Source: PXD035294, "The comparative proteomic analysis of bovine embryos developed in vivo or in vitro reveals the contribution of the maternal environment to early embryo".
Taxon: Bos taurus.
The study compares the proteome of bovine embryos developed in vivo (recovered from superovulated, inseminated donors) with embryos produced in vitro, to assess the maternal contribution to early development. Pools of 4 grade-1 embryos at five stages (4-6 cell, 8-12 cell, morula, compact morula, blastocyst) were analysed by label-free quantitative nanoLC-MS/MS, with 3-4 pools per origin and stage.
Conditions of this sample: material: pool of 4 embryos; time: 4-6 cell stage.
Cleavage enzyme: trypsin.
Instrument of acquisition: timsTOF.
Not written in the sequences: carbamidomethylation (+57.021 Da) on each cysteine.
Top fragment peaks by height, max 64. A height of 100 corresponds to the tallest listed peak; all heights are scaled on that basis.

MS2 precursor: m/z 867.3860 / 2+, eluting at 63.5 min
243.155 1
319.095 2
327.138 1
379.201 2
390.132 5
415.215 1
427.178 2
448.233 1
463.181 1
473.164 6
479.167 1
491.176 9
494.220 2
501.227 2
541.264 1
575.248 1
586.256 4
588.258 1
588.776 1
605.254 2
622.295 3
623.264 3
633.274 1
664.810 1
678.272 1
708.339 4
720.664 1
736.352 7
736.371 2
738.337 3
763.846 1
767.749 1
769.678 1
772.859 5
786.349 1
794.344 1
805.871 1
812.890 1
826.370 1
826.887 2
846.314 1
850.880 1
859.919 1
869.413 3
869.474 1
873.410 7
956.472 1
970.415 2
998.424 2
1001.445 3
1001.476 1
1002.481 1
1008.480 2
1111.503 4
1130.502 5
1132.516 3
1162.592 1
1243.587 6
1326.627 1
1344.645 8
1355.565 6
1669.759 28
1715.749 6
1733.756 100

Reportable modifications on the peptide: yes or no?
Yes. To be listed: acetylation on the N-terminus and oxidation on M1.

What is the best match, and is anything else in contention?
#1 [Acetyl]-M[Oxidation]EATLEQHLEDTMK | firm

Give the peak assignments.
319.10 [b2+], 379.20 [y3+], 390.13 [b3+], 415.22 [int EATL], 427.18 [b4-CH4SO+], 463.18 [a4+], 473.16 [b4-H2O+], 491.18 [b4+], 494.22 [y4+], 586.26 [b5-H2O+], 605.25 [y5-H2O+], 622.30 [y10++], 623.26 [y5+], 708.34 [y12++], 736.35 [y6+], 763.85 [y13-H2O++], 772.86 [y13++], 794.34 [b13++], 873.41 [y7+], 998.42 [b8+], 1001.48 [y8+], 1111.50 [b9+], 1130.50 [y9+], 1243.59 [y10+], 1326.63 [y11-H2O+], 1344.65 [y11+], 1355.57 [b11+], 1733.76 [precursor+]

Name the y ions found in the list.
y3, y4, y5, y6, y7, y8, y9, y10, y11, y12 and y13.

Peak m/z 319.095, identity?
m/z 319.095: b2+, the first 2 residues (ME), charge 1+.

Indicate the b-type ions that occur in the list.
b2, b3, b4, b8, b9, b11 and b13.

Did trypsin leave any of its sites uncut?
None present.